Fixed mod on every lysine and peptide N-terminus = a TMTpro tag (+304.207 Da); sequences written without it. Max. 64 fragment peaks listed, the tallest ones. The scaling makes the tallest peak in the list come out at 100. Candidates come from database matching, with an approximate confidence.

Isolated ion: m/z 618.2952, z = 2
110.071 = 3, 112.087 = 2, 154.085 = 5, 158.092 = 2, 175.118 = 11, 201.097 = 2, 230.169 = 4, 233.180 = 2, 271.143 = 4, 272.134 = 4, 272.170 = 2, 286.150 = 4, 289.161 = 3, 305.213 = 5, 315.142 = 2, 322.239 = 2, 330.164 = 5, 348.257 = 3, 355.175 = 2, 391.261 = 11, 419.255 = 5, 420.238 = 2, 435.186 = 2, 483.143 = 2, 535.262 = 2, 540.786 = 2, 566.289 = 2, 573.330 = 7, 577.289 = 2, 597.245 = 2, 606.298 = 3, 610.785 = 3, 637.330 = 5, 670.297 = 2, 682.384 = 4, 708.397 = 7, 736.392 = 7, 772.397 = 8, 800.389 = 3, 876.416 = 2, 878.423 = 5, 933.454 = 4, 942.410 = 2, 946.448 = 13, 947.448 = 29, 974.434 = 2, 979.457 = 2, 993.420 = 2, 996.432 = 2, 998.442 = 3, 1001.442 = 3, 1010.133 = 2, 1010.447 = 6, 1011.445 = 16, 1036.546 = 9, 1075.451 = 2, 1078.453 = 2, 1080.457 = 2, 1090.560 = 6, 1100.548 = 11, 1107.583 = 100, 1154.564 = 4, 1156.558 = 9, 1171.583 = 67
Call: NM[Oxidation]AYM[Oxidation]NR
Match probability: 0.90
PTMs: oxidation on M2 and oxidation on M5 | Precursor error: -0.1 ppm | Intensity explained: 18% | Bond coverage: 6 of 6 | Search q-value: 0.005 | Protein's organism: Mus musculus | Neutral mass: 1234.576 Da | Residues whose order the peaks leave open: none
Assignments: 112.09 is immonium R-17, 158.09 is y1-17, 175.12 is y1, 272.13 is y2-17, 289.16 is y2, 305.21 is whole tag, 391.26 is a1, 419.26 is b1, 535.26 is y4-64, 566.29 is b2, 573.33 is b3-64, 606.30 is y5-64, 637.33 is b3, 670.30 is y5, 736.39 is b4-64, 772.40 is a4, 800.39 is b4

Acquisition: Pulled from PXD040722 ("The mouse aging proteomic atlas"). Origin (species): Mus musculus. Sample details: strain: C57BL/6J; genotype: wild type; mixed in run: ages 6, 15, 24 and 30 months. Proteolysis was carried out with trypsin. Acquisition was done on Orbitrap Fusion Lumos.